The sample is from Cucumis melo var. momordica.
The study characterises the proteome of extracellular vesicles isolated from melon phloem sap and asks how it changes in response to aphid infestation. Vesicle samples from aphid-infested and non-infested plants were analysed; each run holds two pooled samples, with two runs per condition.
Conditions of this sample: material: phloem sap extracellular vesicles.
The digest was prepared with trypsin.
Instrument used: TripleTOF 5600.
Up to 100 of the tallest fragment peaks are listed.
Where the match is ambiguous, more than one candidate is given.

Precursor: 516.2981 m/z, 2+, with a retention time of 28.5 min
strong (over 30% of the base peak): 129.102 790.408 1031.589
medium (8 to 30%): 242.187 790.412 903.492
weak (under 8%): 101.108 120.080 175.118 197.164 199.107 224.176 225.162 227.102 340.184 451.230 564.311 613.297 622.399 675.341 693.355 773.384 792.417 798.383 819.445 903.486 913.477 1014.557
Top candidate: KLPEIFER
ID confidence: 0.99
Mods: none
Molecular formula: C48H78N12O13
Calculated monoisotopic mass: 1030.5811 Da
Matched intensity: 67%
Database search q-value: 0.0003
Organism: Cucumis melo
Stretches of unproven order: F6-E7
Assignments:
* 101.108 = a1
* 120.080 = imm F
* 175.118 = y1
* 199.107 = int PE-CO
* 224.176 = b2-H2O
* 225.162 = b2-NH3
* 227.102 = int PE
* 242.187 = b2
* 340.184 = int LPE
* 451.230 = y3
* 564.311 = y4
* 675.341 = y5-H2O
* 693.355 = y5
* 773.384 = y6-NH3
* 790.408 = y6
* 903.492 = y7
* 1031.589 = precursor